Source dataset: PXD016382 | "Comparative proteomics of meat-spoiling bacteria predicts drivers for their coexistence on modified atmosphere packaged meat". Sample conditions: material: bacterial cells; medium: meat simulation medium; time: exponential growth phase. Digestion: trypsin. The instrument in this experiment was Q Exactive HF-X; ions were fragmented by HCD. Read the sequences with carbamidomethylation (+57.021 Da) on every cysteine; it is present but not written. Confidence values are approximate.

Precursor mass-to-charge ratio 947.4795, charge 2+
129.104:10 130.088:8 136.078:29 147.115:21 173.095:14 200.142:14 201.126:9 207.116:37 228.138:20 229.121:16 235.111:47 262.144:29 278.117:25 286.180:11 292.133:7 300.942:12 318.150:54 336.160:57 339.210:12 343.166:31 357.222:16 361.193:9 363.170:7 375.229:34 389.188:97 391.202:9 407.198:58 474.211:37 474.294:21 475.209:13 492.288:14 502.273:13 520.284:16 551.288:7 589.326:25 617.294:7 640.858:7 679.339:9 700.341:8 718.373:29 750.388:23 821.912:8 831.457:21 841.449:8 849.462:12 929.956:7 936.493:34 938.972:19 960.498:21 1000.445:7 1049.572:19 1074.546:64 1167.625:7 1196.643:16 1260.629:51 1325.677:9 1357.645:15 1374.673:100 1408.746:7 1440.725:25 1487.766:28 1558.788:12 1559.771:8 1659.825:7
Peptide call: AYTAINWNEIEDVLDK, probability 0.99
Mods: none
Chemical formula: C85H128N20O29
Precursor mass error: +15.2 ppm
Share of listed intensity explained: 73%
Observed mass: 1892.944 Da
Residues the ladder does not order: A1-Y2
Labelled peaks:
1374.67	y11
389.19	b4-H2O
1074.55	y9
407.20	b4
336.16	b3
318.15	b3-H2O
1260.63	y10
235.11	b2
207.12	a2
375.23	y3
262.14	y2
718.37	y6
136.08	imm Y
1487.77	y12
589.33	y5
147.12	y1
474.29	y4
831.46	y7
960.50	y8
228.14	int IN
938.97	precursor-NH3^2+
520.28	b5
357.22	y3-H2O
229.12	int LD
1357.65	y11-NH3
492.29	a5
200.14	int IN-CO
173.10	int TA
502.27	b5-H2O
1558.79	y13
286.18	int TAI
129.10	y1-H2O
201.13	int LD-CO
821.91	y14-NH3^2+
130.09	y1-NH3